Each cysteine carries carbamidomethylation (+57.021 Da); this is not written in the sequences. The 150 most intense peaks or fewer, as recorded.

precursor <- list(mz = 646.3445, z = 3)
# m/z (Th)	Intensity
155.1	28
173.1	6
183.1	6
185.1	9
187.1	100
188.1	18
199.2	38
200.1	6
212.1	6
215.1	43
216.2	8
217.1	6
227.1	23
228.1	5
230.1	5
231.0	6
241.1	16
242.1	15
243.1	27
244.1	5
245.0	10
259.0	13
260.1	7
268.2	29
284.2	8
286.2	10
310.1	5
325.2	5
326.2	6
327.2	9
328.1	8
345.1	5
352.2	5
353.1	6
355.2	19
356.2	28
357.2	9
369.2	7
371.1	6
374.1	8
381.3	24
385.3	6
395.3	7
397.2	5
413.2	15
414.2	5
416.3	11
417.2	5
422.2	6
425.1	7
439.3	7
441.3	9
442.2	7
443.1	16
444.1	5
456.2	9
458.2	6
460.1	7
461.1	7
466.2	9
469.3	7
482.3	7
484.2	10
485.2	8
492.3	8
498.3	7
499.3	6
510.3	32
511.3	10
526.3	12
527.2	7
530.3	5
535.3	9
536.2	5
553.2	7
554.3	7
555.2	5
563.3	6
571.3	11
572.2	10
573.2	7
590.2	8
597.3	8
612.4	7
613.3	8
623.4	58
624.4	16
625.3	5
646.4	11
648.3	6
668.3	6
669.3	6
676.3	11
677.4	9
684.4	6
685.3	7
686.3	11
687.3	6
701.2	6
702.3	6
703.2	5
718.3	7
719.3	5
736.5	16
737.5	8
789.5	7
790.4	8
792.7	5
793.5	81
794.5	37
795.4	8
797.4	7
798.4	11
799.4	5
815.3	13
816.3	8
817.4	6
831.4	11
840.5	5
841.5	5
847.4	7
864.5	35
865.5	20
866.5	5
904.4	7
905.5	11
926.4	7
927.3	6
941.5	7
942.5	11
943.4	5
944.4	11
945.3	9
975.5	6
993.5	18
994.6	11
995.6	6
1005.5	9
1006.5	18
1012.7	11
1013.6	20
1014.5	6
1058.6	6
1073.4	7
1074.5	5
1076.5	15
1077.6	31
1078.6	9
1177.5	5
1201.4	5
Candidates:
* LLQTDDEEEAGLLELLK(+8) - 0.99
Elemental formula: C78[13C]6H141N17[15N]2O32; Calculated monoisotopic mass: 1936.0132 Da; Error: -0.8 ppm; Backbone bonds with an ion: 15 of 16; Source protein: Exportin-2 (CSE1L, P55060); Residues: 252-268; Neutral mass: 1936.012 Da
Assignments: y_1 +K(+8) 155.1; y_2 +L 268.2; y_3 +L 381.3; y_4 +E 510.3; y_5 +L 623.4; y_6 +L 736.5; y_7 +G 793.5; y_8 +A 864.5; y_9 +E 993.5; b_2 +LL 227.1; b_3 +Q 355.2; b_4 +T 456.2; b_5 +D 571.3; b_6 +D 686.3; b_7 +E 815.3; b_8 +E 944.4; b_9 +E 1073.4; b_11 +AG 1201.4; y_4-H2O 492.3; b_4-NH3 439.3; b_5-NH3 554.3; b_6-H2O 668.3; b_6-NH3 669.3; b_7-H2O 797.4; a_2 199.2; a_3 327.2; y_4 isotope 511.3; y_5 isotope 624.4; b_6 isotope 687.3; y_6 isotope 737.5; y_7 isotope 794.5; b_7 isotope 816.3; y_8 isotope 865.5; y_9 isotope 994.6; b_9 isotope 1074.5

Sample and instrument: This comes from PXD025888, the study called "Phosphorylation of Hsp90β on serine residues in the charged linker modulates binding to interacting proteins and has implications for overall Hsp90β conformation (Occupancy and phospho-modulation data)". organism=Homo sapiens. Instrument of acquisition: Orbitrap Fusion. The fragment scans are low resolution (about ±0.5 m/z).